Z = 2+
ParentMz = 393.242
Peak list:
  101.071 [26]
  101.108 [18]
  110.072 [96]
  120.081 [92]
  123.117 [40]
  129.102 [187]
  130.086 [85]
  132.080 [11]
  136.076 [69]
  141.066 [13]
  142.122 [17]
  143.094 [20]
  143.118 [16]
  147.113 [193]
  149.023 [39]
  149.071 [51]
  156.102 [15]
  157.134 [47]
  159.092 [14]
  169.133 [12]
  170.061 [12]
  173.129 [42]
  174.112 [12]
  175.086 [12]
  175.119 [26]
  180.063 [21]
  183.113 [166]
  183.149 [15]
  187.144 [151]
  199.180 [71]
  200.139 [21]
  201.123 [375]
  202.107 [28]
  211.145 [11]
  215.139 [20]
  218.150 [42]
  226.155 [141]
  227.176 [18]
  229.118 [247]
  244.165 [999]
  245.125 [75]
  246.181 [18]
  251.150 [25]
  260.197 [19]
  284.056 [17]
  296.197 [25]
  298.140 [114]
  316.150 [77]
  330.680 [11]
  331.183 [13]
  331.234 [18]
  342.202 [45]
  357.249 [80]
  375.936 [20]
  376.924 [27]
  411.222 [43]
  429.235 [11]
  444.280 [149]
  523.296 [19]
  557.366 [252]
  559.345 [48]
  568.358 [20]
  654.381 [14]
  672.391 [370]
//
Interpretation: IDLSLPK, 40%; alternatively LDISLPK, 25%; alternatively IDISLPK, 25%
Neutral mass: 784.469 Da
Matched peaks for the leading candidate: y2 at 244.165, a2 at 201.123, y6 at 672.391, y5 at 557.366, b2 at 229.118, y1 at 147.113, y1-H2O at 129.102, y4 at 444.280, y2-H2O at 226.155, int(DLS-H2O) at 298.140, y1-NH3 at 130.086, y3 at 357.249, int(DLS) at 316.150, b3 at 342.202, b4-H2O at 411.222, imm. K at 101.108, int(LP-CO) at 183.149, y6-H2O at 654.381, b4 at 429.235, int(LP) at 211.145

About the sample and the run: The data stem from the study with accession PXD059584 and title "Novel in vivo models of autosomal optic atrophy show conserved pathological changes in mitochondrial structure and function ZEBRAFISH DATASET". Sampled organism(s): Danio rerio. Digested with trypsin. Measured on Q Exactive. Charge deconvolution was applied to those fragments whose charge was readable.